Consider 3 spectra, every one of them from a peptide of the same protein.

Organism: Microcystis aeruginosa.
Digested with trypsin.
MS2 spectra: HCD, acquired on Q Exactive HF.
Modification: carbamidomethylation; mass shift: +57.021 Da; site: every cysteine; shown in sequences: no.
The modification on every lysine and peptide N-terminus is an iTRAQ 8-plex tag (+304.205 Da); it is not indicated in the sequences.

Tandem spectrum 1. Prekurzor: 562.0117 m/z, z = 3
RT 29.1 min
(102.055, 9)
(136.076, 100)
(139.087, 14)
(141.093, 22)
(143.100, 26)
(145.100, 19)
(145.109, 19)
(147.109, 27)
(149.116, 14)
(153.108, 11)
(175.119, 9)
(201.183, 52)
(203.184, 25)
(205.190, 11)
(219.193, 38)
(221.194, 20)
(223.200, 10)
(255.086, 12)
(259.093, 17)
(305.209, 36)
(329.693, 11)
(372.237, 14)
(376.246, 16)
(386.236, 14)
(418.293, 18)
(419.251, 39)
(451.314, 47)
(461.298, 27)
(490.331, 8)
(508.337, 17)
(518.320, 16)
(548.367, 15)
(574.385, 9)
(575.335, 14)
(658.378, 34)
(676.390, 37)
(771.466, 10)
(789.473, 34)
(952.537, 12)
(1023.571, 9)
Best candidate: NVGTLYAIKP
Match probability: 99%
Fragment assignments: 136.076 immonium Y, 419.251 b1, 676.390 b4, 305.209 whole tag, 658.378 b4-18, 789.473 b5, 518.320 b2, 548.367 y2, 952.537 b6, 771.466 b5-18, 1023.571 b7, 490.331 a2

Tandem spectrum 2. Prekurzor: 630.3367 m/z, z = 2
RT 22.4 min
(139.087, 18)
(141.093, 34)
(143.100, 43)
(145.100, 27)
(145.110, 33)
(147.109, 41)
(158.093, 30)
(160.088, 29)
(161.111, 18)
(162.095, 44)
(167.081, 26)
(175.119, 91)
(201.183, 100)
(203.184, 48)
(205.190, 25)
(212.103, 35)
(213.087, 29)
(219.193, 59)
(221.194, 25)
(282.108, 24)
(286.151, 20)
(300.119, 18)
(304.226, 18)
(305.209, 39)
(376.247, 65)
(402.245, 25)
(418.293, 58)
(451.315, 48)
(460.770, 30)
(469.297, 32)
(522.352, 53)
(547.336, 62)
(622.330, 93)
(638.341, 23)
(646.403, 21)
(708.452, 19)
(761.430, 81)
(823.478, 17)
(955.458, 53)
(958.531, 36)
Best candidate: AFDYGVGAR
Match probability: 99%
Fragment assignments: 622.330 y6, 175.119 y1, 376.247 b1, 158.093 y1-17, 402.245 y4, 638.341 b3, 286.151 y3-17

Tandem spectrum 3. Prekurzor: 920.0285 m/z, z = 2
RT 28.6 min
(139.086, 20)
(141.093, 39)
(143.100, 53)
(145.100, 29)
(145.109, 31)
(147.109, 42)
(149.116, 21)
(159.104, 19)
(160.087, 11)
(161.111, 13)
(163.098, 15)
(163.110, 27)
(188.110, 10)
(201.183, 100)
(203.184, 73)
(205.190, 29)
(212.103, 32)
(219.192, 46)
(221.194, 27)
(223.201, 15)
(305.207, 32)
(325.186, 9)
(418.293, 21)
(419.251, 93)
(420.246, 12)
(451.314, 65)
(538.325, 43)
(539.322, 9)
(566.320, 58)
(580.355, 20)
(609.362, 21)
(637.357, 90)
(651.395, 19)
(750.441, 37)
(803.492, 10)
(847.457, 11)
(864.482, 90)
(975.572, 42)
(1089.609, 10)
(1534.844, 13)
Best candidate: NFALNPNLAEK
Match probability: 99%
Fragment assignments: 419.251 b1, 637.357 b3, 864.482 b5, 451.314 y1, 566.320 b2, 538.325 a2, 975.572 y6, 750.441 b4, 212.103 NP internal, 609.362 a3, 580.355 y2, 651.395 y3, 847.457 b5-17, 1089.609 y7, 325.186 LNP internal

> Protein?
FkbM family methyltransferase (MAE_62430, B0JL66).

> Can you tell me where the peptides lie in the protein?
NFALNPNLAEK (173-183), AFDYGVGAR (186-194), NVGTLYAIKP (314-323).

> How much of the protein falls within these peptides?
30 of 323 residues, which is 9%.